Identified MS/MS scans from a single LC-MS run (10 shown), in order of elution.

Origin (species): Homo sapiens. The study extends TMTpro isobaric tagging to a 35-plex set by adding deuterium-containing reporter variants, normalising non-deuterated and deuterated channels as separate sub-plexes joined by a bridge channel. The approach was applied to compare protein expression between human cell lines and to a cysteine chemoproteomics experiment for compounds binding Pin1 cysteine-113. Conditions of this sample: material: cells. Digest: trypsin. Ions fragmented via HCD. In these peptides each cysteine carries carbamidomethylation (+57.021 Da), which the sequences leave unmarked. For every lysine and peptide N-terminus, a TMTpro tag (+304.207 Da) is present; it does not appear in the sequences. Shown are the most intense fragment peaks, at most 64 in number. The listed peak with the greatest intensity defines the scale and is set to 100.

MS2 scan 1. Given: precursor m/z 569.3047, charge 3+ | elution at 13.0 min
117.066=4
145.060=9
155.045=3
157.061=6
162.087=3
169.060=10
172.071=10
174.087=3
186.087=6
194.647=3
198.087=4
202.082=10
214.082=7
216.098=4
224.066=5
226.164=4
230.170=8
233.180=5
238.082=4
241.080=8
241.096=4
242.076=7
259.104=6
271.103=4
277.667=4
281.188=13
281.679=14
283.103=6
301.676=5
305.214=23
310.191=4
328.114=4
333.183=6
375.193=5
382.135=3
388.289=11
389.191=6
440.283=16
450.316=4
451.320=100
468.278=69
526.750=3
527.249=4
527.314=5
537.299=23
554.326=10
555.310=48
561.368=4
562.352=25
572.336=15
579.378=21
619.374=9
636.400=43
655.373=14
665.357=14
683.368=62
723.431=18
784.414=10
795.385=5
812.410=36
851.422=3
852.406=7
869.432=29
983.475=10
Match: YSQEGNSGQK, probability 99%
Mass error: -0.3 ppm
Matched intensity: 79%
Bonds covered: 9 of 9
Identified fragments: int SG-CO = 117.066; int SG = 145.060; int GN = 172.071; int NS-CO = 174.087; int GQ = 186.087; int SQ-H2O = 198.087; int NS = 202.082; int SQ = 216.098; y(1)(2+) = 226.164; int GNS = 259.104; y(2)-NH3(2+) = 281.679; cleaved tag = 305.214; y(3)-NH3(2+) = 310.191; a(1) = 440.283; y(1) = 451.320; b(1) = 468.278; a(2) = 527.314; b(2)-H2O = 537.299; b(2) = 555.310; y(2)-H2O = 561.368; y(2)-NH3 = 562.352; y(2) = 579.378; y(3)-NH3 = 619.374; y(3) = 636.400; a(3) = 655.373; b(3)-H2O = 665.357; b(3) = 683.368; y(4) = 723.431; a(4) = 784.414; b(4)-NH3 = 795.385; b(4) = 812.410; b(5)-H2O = 851.422; b(5)-NH3 = 852.406; b(5) = 869.432; b(6) = 983.475

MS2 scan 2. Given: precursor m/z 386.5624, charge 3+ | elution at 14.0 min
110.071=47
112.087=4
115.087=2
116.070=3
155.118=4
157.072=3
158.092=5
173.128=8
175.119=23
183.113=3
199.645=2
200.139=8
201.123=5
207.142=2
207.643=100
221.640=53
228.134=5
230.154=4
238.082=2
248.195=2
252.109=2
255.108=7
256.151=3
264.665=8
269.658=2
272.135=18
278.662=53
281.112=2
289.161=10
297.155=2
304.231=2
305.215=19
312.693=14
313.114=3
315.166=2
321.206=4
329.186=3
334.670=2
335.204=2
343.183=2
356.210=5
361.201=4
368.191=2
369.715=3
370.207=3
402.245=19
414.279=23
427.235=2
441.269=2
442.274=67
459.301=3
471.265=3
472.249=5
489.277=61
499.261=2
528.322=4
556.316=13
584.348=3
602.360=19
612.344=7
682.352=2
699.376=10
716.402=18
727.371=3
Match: HNLSLNR, probability 99%
Mass error: +1.4 ppm
Matched intensity: 72%
Bonds covered: 6 of 6
Identified fragments: immonium H = 110.071; immonium R-NH3 = 112.087; y(1)-NH3 = 158.092; int LS-CO = 173.128; y(1) = 175.119; int LS-H2O = 183.113; int NL-CO = 200.139; int LS = 201.123; b(1)(2+) = 221.640; int NL = 228.134; b(2)-H2O(2+) = 269.658; y(2)-NH3 = 272.135; b(2)(2+) = 278.662; y(2) = 289.161; int NLS-H2O = 297.155; cleaved tag = 305.215; int NLS = 315.166; b(3)(2+) = 335.204; b(4)-H2O(2+) = 369.715; b(4)-NH3(2+) = 370.207; y(3) = 402.245; a(1) = 414.279; b(1) = 442.274; y(4)-H2O = 471.265; y(4)-NH3 = 472.249; y(4) = 489.277; a(2) = 528.322; b(2) = 556.316; y(5)-H2O = 584.348; y(5) = 602.360; y(6)-NH3 = 699.376; y(6) = 716.402

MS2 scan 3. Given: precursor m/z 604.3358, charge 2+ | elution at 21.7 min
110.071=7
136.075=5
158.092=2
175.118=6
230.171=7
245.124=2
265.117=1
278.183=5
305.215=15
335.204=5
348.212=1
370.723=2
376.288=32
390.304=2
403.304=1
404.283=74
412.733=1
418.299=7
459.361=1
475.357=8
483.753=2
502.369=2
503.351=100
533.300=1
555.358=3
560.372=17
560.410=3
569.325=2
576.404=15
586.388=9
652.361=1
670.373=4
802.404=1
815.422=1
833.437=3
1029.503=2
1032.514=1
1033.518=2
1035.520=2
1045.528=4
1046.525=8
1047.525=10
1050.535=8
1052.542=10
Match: TYTYISR, probability 90%
Mass error: +0.1 ppm
Matched intensity: 11%
Bonds covered: 5 of 6
Identified fragments: immonium Y = 136.075; y(1)-NH3 = 158.092; y(1) = 175.118; y(2)-NH3 = 245.124; cleaved tag = 305.215; b(2) = 569.325; b(3)-H2O = 652.361; b(3) = 670.373; y(6) = 802.404; b(4)-H2O = 815.422; b(4) = 833.437

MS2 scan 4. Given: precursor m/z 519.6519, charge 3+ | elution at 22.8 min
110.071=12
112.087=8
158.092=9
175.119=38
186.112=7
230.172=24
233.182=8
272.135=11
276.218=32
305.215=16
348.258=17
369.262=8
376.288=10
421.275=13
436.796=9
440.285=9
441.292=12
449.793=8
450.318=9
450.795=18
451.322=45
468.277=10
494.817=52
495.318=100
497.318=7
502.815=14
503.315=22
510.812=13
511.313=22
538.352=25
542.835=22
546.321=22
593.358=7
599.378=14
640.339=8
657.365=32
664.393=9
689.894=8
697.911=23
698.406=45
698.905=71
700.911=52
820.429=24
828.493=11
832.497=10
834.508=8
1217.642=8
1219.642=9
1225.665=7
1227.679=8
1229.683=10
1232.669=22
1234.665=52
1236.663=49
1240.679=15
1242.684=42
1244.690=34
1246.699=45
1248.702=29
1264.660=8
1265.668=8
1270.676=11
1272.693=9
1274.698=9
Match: KYPSLANR, probability 90%
Mass error: +0.5 ppm
Matched intensity: 16%
Bonds covered: 5 of 7
Identified fragments: immonium R-NH3 = 112.087; y(1)-NH3 = 158.092; y(1) = 175.119; y(2)-NH3 = 272.135; cleaved tag = 305.215; b(1)(2+) = 369.262; b(2)(2+) = 450.795; b(4)(2+) = 542.835; b(5)(2+) = 599.378; y(6)-NH3 = 640.339; y(6) = 657.365; y(7) = 820.429

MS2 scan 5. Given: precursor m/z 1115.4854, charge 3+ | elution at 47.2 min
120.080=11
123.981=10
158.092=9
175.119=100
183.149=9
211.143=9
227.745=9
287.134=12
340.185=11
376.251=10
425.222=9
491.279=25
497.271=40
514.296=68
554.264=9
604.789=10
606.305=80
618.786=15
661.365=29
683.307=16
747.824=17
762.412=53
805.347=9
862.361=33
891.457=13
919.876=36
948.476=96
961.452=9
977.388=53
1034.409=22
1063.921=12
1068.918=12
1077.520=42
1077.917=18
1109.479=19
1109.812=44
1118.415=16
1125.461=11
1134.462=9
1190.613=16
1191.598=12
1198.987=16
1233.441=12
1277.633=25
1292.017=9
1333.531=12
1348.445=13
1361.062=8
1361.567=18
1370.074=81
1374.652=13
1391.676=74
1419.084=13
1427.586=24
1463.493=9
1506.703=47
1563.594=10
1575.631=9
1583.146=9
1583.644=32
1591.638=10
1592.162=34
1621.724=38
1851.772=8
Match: ADDSREEEEENDDDNSLEGETFPLER, probability 99%
Mass error: -1.9 ppm
Matched intensity: 85%
Bonds covered: 20 of 25
Identified fragments: immonium F = 120.080; y(1)-NH3 = 158.092; y(1) = 175.119; int PL-CO = 183.149; int PL = 211.143; y(2)-NH3 = 287.134; int PLE = 340.185; b(1) = 376.251; b(5)(2+) = 425.222; b(2) = 491.279; y(4)-NH3 = 497.271; y(4) = 514.296; b(7)(2+) = 554.264; b(3) = 606.305; b(8)(2+) = 618.786; y(5) = 661.365; b(9)(2+) = 683.307; b(10)(2+) = 747.824; y(6) = 762.412; b(12)(2+) = 862.361; y(7) = 891.457; b(13)(2+) = 919.876; y(8) = 948.476; b(6)-NH3 = 961.452; b(14)(2+) = 977.388; b(15)(2+) = 1034.409; b(16)-H2O(2+) = 1068.918; y(9) = 1077.520; b(16)(2+) = 1077.917; parent-H2O(3+) = 1109.479; parent-NH3(3+) = 1109.812; b(17)-H2O(2+) = 1125.461; b(17)(2+) = 1134.462; b(18)(2+) = 1198.987; y(11) = 1277.633; b(20)(2+) = 1292.017; b(21)-H2O(2+) = 1333.531; y(23)-H2O(2+) = 1361.062; y(23)-NH3(2+) = 1361.567; y(23)(2+) = 1370.074; y(12)-NH3 = 1374.652; y(12) = 1391.676; y(24)-NH3(2+) = 1419.084; y(24)(2+) = 1427.586; y(13) = 1506.703; y(14) = 1621.724

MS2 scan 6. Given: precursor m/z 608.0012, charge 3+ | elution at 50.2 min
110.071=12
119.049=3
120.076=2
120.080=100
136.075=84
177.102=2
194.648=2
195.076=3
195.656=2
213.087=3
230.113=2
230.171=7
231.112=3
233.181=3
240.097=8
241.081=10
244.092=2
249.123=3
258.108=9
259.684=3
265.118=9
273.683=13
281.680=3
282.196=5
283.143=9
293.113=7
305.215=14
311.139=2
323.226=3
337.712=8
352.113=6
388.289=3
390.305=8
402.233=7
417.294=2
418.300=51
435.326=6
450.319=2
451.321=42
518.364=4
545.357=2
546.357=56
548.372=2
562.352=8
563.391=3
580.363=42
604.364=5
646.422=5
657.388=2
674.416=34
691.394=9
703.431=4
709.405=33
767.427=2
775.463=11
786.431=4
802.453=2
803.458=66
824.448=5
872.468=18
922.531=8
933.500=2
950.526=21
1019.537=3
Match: LQQEFYEEK, probability 99%
Mass error: +0.7 ppm
Matched intensity: 83%
Bonds covered: 8 of 8
Identified fragments: immonium F = 120.080; immonium Y = 136.075; int QE-CO = 230.113; int QE-H2O = 240.097; int QE = 258.108; int YE-CO = 265.118; y(2)-H2O(2+) = 281.680; int FY-CO = 283.143; int YE = 293.113; cleaved tag = 305.215; int FY = 311.139; a(1) = 390.305; b(1) = 418.300; y(1) = 451.321; a(2) = 518.364; b(2) = 546.357; y(2)-H2O = 562.352; y(2) = 580.363; a(3) = 646.422; b(3)-NH3 = 657.388; b(3) = 674.416; y(3)-H2O = 691.394; y(3) = 709.405; a(4) = 775.463; b(4)-NH3 = 786.431; b(4) = 803.458; y(4) = 872.468; a(5) = 922.531; b(5)-NH3 = 933.500; b(5) = 950.526; y(5) = 1019.537

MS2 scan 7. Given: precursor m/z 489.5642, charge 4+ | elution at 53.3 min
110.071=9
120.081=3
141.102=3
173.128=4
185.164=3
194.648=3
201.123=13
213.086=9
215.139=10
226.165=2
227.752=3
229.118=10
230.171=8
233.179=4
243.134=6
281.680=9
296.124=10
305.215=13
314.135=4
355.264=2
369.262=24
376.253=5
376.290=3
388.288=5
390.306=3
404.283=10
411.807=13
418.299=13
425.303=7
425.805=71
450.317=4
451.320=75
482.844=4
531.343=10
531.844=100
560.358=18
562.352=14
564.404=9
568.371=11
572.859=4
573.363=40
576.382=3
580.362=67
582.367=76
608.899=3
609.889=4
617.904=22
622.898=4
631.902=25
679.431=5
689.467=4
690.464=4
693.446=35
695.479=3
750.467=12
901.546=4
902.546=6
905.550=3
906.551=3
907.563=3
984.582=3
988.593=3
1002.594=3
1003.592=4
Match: KIPDTVLEK, probability 99%
Mass error: -0.4 ppm
Matched intensity: 70%
Bonds covered: 7 of 8
Identified fragments: int TV-CO = 173.128; int TV = 201.123; int PD = 213.086; int LE-CO = 215.139; y(1)(2+) = 226.165; int LE = 243.134; y(2)-H2O(2+) = 281.680; int PDT-H2O = 296.124; cleaved tag = 305.215; int PDT = 314.135; b(1)(2+) = 369.262; b(2)(2+) = 425.805; y(1) = 451.320; b(4)(2+) = 531.844; y(2)-H2O = 562.352; b(5)-H2O(2+) = 573.363; y(2) = 580.362; b(5)(2+) = 582.367; b(6)-H2O(2+) = 622.898; b(6)(2+) = 631.902; y(3) = 693.446

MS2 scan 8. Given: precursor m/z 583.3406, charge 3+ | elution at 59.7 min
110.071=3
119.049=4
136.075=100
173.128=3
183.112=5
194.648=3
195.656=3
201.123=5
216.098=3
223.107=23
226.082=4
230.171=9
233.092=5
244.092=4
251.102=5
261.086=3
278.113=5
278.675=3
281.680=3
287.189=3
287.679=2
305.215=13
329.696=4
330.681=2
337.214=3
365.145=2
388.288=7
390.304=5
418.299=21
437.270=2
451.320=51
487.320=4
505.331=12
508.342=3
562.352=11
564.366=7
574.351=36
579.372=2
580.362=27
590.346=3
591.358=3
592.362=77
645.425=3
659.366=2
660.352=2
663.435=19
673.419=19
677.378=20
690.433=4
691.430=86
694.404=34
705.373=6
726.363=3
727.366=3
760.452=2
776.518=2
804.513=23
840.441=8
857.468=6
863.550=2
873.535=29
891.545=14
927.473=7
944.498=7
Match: ISSVLSYNEK, probability 99%
Mass error: -0.8 ppm
Matched intensity: 89%
Bonds covered: 9 of 9
Identified fragments: immonium Y = 136.075; int LS-CO = 173.128; int LS-H2O = 183.112; int LS = 201.123; int NE-CO = 216.098; int SY-CO = 223.107; int NE-H2O = 226.082; int SY-H2O = 233.092; int NE = 244.092; int SY = 251.102; int YN = 278.113; y(2)-H2O(2+) = 281.680; cleaved tag = 305.215; int SYN = 365.145; a(1) = 390.304; b(1) = 418.299; y(1) = 451.320; b(2)-H2O = 487.320; b(2) = 505.331; y(2)-H2O = 562.352; a(3) = 564.366; b(3)-H2O = 574.351; y(2) = 580.362; b(3) = 592.362; a(4) = 663.435; b(4)-H2O = 673.419; y(3)-NH3 = 677.378; b(4) = 691.430; y(3) = 694.404; a(5) = 776.518; b(5) = 804.513; y(4)-NH3 = 840.441; y(4) = 857.468; a(6) = 863.550; b(6)-H2O = 873.535; b(6) = 891.545; y(5)-NH3 = 927.473; y(5) = 944.498

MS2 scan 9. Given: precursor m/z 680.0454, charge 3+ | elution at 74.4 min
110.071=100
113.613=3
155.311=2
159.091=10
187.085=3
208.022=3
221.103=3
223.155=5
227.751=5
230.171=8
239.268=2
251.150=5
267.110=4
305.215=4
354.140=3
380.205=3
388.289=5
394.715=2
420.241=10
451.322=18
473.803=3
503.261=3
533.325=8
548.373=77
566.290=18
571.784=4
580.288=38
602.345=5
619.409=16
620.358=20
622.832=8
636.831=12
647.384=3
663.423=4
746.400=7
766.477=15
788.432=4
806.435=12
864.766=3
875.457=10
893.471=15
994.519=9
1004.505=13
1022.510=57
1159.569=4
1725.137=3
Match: DLSWSEHLFAPK, probability 99%
Mass error: -1.8 ppm
Matched intensity: 83%
Bonds covered: 11 of 11
Identified fragments: immonium H = 110.071; immonium W = 159.091; int HL-CO = 223.155; int HL = 251.150; int EH = 267.110; cleaved tag = 305.215; int SEH = 354.140; b(1) = 420.241; y(1) = 451.322; b(2) = 533.325; y(2) = 548.373; b(7)(2+) = 580.288; b(3)-H2O = 602.345; y(3) = 619.409; b(3) = 620.358; b(8)(2+) = 636.831; y(4) = 766.477; b(4)-H2O = 788.432; b(4) = 806.435; b(5)-H2O = 875.457; b(5) = 893.471; a(6) = 994.519; b(6)-H2O = 1004.505; b(6) = 1022.510; b(7) = 1159.569

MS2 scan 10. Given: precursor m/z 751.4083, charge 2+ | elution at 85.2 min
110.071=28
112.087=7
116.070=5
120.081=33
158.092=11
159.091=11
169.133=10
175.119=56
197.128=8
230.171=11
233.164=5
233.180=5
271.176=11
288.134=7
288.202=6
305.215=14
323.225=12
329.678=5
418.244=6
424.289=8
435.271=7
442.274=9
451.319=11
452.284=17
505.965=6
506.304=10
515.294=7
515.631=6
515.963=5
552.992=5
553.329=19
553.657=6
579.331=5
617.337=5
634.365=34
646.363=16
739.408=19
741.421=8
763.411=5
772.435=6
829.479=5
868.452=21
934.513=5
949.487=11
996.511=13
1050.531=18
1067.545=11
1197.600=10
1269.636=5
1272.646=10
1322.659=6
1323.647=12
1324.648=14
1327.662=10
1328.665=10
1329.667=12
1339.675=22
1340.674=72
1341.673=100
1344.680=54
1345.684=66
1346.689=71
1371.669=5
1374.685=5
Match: FTWEQAFLR, probability 99%
Mass error: -2.0 ppm
Matched intensity: 34%
Bonds covered: 8 of 8
Identified fragments: immonium R-NH3 = 112.087; immonium F = 120.081; y(1)-NH3 = 158.092; immonium W = 159.091; y(1) = 175.119; y(2)-NH3 = 271.176; y(2) = 288.202; cleaved tag = 305.215; y(3)-NH3 = 418.244; a(1) = 424.289; y(3) = 435.271; b(1) = 452.284; y(4) = 506.304; b(2) = 553.329; y(5)-NH3 = 617.337; y(5) = 634.365; b(3) = 739.408; y(6) = 763.411; b(4) = 868.452; y(7) = 949.487; b(5) = 996.511; y(8) = 1050.531; b(6) = 1067.545